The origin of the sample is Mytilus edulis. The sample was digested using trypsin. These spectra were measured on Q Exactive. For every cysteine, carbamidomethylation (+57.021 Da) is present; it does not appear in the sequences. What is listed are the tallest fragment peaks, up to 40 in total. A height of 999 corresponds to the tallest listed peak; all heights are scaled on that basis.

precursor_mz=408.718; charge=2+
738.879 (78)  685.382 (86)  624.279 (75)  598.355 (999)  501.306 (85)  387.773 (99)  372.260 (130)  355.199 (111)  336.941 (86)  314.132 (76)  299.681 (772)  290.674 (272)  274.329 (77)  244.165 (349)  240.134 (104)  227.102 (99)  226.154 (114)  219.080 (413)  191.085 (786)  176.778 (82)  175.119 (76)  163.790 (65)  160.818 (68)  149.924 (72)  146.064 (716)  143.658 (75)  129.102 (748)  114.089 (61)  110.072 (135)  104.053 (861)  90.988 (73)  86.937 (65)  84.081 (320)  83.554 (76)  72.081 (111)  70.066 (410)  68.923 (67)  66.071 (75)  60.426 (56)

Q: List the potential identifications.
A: MSPEKPK
Certainty: 0.99
Not ruled out: -

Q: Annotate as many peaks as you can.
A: imm(P) (70.07), imm(K-NH3) (84.08), imm(M) (104.05), y1-H2O+ (129.10), a2+ (191.09), b2+ (219.08), y2-H2O+ (226.15), int(PE) (227.10), y2+ (244.17), y5-H2O++ (290.67), y5++ (299.68), int(SPE) (314.13), int(PEK) (355.20), y3+ (372.26), y4+ (501.31), y5+ (598.36), y6+ (685.38)

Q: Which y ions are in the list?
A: y2, y3, y4, y5 and y6.

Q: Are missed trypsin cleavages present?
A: None.

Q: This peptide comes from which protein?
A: ATP synthase subunit b (MEDL_26226, A0A8S3S1F7), residues 80 to 86.